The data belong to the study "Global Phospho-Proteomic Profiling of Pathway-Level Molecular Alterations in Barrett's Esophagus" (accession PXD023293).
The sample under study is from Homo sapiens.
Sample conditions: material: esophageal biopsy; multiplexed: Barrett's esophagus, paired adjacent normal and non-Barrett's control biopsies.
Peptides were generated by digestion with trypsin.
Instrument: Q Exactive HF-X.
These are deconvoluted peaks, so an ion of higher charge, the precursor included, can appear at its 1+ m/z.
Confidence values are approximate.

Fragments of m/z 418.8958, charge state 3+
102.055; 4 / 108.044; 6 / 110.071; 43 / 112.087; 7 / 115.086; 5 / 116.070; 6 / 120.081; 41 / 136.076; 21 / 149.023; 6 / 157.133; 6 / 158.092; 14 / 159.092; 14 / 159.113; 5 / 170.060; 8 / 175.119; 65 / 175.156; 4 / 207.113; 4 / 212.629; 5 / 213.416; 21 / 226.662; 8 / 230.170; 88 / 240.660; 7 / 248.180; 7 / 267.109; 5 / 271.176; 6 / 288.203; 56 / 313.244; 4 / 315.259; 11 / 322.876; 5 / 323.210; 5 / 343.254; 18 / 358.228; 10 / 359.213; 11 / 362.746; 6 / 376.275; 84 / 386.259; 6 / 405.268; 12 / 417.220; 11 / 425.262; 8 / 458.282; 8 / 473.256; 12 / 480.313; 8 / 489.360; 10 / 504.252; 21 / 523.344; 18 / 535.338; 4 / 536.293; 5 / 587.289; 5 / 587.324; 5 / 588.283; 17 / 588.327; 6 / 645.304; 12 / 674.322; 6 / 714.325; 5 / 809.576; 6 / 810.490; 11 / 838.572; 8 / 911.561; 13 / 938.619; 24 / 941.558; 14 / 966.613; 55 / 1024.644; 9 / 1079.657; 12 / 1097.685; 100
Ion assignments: 120.081 [imm. F], 230.170 [cleaved tag], 358.228 [b1], 376.275 [y1], 473.256 [b2], 523.344 [y2], 588.283 [b3], 645.304 [b4], 714.325 [b5-H2O]
Best candidate: [+229.1629]-QDDGSFK[+229.1629]
How sure: firm
Other contenders: none found
Modified residues: a TMT 6/10/11-plex tag on the N-terminus and a TMT 6/10/11-plex tag on K7; Chemical formula: C49[13C]8H89N11[15N]2O18; Calculated monoisotopic mass: 1253.6658 Da; Error: -0.2 ppm; Intensity explained: 27%; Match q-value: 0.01; Protein's organism: Homo sapiens; Observed mass: 1253.666 Da